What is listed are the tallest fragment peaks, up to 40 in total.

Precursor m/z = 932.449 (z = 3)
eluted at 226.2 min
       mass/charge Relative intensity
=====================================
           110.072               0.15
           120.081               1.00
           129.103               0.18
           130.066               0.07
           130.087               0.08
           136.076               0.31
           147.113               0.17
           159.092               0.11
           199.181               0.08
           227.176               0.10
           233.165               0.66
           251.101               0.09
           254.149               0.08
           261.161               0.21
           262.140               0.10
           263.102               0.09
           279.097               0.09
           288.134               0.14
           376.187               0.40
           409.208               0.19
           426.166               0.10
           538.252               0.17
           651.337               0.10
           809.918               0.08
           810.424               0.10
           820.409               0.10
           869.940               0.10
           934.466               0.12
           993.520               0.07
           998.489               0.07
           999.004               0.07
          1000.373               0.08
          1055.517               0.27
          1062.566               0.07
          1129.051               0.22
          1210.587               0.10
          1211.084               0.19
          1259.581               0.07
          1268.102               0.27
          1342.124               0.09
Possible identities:
#1 LFDYFNQEVFRDNNGTALLEFDK [99%]
PTMs: none
Share of listed intensity explained: 84%
Protein: Inositol polyphosphate-5-phosphatase A (INPP5A, Q14642)
Organism: Homo sapiens
Precursor neutral mass: 2794.325 Da
Fragment assignments: Imm-F at 120.081, y1-H2O at 129.103, y1-NH3 at 130.087, Imm-Y at 136.076, y1 at 147.113, int. LL-CO at 199.181, int. LL at 227.176, a2 at 233.165, int. DY-CO at 251.101, b2 at 261.161, y2 at 262.140, int. FD at 263.102, int. DY at 279.097, b3 at 376.187, y3 at 409.208, int. FDY at 426.166, y4 at 538.252, y5 at 651.337, y14 2+ at 820.409, y15 2+ at 869.940, y16 2+ at 934.466, y9 at 993.520, y17 2+ at 998.489, y18 2+ at 1055.517, y19 2+ at 1129.051, y20 2+ at 1210.587, y20 2+ 13C at 1211.084, y21-NH3 2+ at 1259.581, y21 2+ at 1268.102

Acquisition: The material is from Homo sapiens. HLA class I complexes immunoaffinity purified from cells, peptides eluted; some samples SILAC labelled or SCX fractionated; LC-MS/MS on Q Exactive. Recorded for this sample: material: cells; extract: HLA class I bound peptides (immunoprecipitation); fraction: SCX fraction 3. The peptide ions were fragmented by HCD.